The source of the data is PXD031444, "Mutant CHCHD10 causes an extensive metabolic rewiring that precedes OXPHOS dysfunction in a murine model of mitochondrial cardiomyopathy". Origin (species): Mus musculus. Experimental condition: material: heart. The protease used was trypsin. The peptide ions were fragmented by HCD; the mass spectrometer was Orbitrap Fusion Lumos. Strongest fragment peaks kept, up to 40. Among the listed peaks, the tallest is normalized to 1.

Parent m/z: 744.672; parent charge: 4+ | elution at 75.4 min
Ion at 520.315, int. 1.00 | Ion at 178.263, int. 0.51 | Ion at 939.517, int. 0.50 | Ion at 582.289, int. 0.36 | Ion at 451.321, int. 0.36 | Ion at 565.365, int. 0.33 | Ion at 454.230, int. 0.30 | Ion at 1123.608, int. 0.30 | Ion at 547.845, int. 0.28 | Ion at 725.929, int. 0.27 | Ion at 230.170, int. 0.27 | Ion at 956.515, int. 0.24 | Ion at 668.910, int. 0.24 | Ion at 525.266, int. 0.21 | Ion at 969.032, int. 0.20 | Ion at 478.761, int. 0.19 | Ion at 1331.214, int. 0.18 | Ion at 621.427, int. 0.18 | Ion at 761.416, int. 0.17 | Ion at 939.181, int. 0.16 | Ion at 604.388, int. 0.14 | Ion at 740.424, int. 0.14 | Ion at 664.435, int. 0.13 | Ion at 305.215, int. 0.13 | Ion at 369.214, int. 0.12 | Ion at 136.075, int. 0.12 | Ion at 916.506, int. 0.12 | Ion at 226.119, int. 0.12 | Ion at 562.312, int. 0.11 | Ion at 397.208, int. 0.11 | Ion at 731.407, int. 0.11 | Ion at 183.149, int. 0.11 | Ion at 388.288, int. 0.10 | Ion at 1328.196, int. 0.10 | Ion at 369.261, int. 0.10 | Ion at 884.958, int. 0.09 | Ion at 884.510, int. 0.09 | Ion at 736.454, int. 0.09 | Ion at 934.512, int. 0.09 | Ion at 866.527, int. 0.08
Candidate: [TMTpro]-K[TMTpro]AGTQIENIEEDFRDGLK[TMTpro] [99%]
Mods: a TMTpro tag on the N-terminus, a TMTpro tag on K1 and a TMTpro tag on K18
Backbone bonds with an ion: 9 of 17
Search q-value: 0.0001
Measured neutral mass: 2974.659 Da
Residues the ladder does not order: A2-Q5, I9-D12, F13-R14, G16-L17
Fragment assignments: 305.215 (cleaved tag), 369.261 (b1++), 451.321 (y1), 520.315 (y6++), 547.845 (b5++), 604.388 (b6++), 621.427 (y3), 668.910 (b7++), 725.929 (b8++), 736.454 (y4), 884.958 (y12++), 969.032 (b12++)